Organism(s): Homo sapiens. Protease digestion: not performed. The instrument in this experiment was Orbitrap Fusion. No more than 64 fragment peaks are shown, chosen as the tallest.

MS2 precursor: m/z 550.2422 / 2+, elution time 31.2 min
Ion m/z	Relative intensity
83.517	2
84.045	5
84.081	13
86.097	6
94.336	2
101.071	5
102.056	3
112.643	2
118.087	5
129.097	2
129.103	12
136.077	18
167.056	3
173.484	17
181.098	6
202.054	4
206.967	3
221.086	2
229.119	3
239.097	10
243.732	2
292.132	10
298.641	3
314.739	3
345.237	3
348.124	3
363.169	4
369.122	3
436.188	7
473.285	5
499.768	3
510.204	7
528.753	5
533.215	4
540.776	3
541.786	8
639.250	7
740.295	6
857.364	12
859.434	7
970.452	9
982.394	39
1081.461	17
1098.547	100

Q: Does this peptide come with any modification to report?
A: Yes, oxidation on M4.

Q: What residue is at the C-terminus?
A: The residue is valine (V).

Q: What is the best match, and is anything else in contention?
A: YQAM[Oxidation]ETNQV, 0.99

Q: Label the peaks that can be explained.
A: 982.394 b8, 136.077 immonium Y, 292.132 b2, 510.204 b4, 639.250 b5, 740.295 b6, 101.071 immonium Q, 84.045 immonium E-H2O, 118.087 y1, 363.169 b3, 348.124 AM[Oxidation]E internal, 229.119 y2-NH3, 102.056 immonium E

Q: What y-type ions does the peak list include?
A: y1.

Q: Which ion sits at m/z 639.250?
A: The m/z 639.250 peak is b5, meaning the first 5 residues (YQAME), charge 1+.